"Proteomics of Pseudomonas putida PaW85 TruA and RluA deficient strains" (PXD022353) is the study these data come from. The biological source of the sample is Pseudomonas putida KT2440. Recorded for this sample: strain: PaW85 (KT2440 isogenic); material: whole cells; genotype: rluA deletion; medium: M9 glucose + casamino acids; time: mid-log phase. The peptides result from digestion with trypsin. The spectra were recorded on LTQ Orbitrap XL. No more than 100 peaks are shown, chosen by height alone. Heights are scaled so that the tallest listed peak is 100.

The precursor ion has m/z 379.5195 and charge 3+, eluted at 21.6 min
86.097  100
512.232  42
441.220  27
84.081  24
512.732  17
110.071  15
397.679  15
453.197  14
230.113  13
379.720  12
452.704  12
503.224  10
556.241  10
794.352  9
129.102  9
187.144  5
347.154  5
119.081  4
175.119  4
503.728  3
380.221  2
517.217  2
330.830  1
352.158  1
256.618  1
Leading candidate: ITQTHDHRE
Certainty: 99%
Competing matches: none close
Formula: C46H73N17O17 | Calculated monoisotopic mass: 1135.5370 Da | Mass error: -0.3 ppm | Share of listed intensity explained: 83% | Cleavages seen: 5 of 8 | Protein: DNA replication and repair protein RecF (recF, Q88RW7) | Protein positions: 359-367 | Measured neutral mass: 1135.537 Da | Residues the ladder does not order: T2-Q3, H7-E9
Interpreted peaks:
86.10,imm. L/I
110.07,imm. H
187.14,a2
230.11,int(TQ)
347.15,y5²⁺
397.68,y6²⁺
441.22,y3
452.70,y7-H2O²⁺
453.20,y7-NH3²⁺
503.22,y8-H2O²⁺
503.73,y8-H2O²⁺+i
512.23,y8²⁺
512.73,y8²⁺+i
556.24,y4
794.35,y6